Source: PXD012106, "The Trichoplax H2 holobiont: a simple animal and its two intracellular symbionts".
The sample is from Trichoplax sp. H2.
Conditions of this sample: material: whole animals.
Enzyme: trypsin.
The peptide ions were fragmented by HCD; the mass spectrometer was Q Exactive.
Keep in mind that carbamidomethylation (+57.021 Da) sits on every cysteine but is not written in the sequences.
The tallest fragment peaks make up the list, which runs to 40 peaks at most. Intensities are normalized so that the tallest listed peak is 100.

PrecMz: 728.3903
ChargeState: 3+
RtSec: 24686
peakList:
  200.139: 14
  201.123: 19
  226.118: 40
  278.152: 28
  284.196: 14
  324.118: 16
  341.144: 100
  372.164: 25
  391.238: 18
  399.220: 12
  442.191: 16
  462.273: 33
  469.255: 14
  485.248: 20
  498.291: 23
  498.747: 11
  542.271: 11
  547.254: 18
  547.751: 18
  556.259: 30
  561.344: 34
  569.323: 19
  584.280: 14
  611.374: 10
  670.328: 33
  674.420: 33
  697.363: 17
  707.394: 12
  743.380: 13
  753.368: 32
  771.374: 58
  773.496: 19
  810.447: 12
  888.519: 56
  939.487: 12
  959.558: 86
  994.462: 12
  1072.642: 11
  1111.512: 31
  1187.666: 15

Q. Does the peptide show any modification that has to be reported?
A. No reportable modification.

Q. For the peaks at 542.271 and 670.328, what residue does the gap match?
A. The gap equals 128.057 and corresponds to glutamine (Q), which has a residue mass of 128.059.

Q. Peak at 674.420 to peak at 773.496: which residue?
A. The difference is 99.076, which corresponds to valine (V), residue mass 99.068.

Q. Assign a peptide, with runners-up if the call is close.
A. FSHLGQTPQDIADVIVALMK
ID confidence: 99%

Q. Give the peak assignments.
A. internal PQ 226.118; y2 278.152; internal IVA 284.196; internal PQD 341.144; b3 372.164; y3 391.238; internal IADV 399.220; internal TPQD 442.191; y4 462.273; b4 485.248; b9^2 498.747; b5 542.271; b10-H2O^2 547.254; b10-NH3^2 547.751; b10^2 556.259; y5 561.344; b6 670.328; y6 674.420; a7 743.380; b7-H2O 753.368; b7 771.374; y7 773.496; y8 888.519; y9 959.558; y10 1072.642; b10 1111.512; y11 1187.666

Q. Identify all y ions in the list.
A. y2, y3, y4, y5, y6, y7, y8, y9, y10 and y11.

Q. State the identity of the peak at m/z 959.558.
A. m/z 959.558 is labelled y9, which refers to the last 9 residues (ADVIVALMK), charge 1+.